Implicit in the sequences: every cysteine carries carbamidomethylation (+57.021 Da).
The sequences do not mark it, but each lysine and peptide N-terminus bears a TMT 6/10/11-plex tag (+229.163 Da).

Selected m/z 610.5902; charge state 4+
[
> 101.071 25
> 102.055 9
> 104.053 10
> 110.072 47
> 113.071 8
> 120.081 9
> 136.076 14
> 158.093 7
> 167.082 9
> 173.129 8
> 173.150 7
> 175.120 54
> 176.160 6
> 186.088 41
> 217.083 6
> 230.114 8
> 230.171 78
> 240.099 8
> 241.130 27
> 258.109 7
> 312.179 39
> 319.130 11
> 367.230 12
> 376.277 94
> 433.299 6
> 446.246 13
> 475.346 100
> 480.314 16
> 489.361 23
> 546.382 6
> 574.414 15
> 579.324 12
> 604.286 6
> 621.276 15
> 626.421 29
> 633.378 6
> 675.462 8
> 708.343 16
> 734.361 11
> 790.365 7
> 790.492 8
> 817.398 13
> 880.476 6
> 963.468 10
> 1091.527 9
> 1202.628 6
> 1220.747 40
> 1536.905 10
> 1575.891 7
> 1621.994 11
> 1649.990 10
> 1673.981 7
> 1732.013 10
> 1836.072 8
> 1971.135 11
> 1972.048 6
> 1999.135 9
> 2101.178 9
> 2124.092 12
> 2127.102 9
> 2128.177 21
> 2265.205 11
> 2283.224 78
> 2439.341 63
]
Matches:
  TDFDKNKIWYEHR (very strong)
Mods: only the fixed ones; Theoretical neutral mass: 2438.3315 Da; Precursor error: +0.1 ppm; Matched intensity: 37%; Organism: Homo sapiens
Peak identities: tag ion at 230.17 | parent+ at 2439.34 | y1+ at 175.12 | immonium H at 110.07 | y2+ at 312.18 | b11+ at 2128.18 | b4+ at 708.34 | immonium Y at 136.08 | b2+ at 446.25 | a8+ at 1621.99 | a10+ at 1971.14 | b8+ at 1649.99 | b7+ at 1536.91 | y9+ at 1732.01 | immonium E at 102.06 | immonium F at 120.08 | b10+ at 1999.14 | b9+ at 1836.07 | y5+ at 790.37 | y1-NH3+ at 158.09 | y4+ at 604.29

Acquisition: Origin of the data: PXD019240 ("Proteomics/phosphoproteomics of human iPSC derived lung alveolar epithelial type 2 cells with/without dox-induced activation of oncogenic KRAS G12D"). Source species: Homo sapiens. Sample conditions: strain: iPSC line with NKX2-1 GFP and SFTPC tdTomato reporters; material: iPSC-derived alveolar epithelial type 2 cells; genotype: doxycycline-inducible KRAS G12D in AAVS1; extract: whole proteome; tmt mix: doxycycline vs vehicle. The proteins had been digested by trypsin. Analysis was carried out on Q Exactive HF-X. Multiply charged fragments may be listed at their singly charged m/z, since the data were charge-deconvoluted.